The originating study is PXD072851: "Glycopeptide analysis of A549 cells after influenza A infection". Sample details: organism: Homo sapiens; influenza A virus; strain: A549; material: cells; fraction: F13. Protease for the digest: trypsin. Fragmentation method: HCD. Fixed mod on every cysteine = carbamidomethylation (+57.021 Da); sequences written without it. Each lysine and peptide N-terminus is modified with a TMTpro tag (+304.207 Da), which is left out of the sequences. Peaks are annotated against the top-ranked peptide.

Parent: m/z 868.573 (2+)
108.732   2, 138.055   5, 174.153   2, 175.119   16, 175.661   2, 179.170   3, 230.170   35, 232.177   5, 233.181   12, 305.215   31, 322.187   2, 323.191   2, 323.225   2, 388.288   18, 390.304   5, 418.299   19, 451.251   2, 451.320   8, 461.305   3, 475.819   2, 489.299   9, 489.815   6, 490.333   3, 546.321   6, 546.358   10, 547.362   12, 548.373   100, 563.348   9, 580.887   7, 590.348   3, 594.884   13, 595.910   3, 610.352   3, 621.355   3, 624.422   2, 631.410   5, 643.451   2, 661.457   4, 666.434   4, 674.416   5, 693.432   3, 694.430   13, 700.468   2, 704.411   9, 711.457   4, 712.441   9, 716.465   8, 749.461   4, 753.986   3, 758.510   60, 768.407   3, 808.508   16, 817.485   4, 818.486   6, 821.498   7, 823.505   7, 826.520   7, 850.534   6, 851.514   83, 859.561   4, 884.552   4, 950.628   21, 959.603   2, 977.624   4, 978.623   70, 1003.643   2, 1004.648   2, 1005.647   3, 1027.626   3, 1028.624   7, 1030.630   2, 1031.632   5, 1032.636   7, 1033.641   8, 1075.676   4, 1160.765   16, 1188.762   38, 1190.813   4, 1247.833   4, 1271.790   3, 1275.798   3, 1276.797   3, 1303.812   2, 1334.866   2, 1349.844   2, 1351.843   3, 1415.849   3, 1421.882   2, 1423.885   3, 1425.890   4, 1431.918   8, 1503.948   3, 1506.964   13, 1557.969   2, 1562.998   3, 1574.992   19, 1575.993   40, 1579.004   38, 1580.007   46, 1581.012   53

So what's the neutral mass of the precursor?
Using (m/z − 1.00728) × 2, the mass is 1735.131 Da.

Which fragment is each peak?
y1 +K	451.32
y2 +P	548.37
y3 +L	661.46
y4 +P	758.51
y5 +K	1190.81
y5 2+	595.91
y6 +G	1247.83
y6 2+	624.42
y7 +S	1334.87
b2 +PS	489.30
b3 +G	546.32
b4 +K	978.62
b4 2+	489.82
b5 +P	1075.68
b6 +L	1188.76
b6 2+	594.88
y3-H2O	643.45
a2	461.31
a4	950.63
a6	1160.77
p-H2O 2+	859.56
SGKP internal	674.42
GKPL internal	700.47
tag ion	305.22

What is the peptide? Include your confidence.
PSGKPLPK [0.90]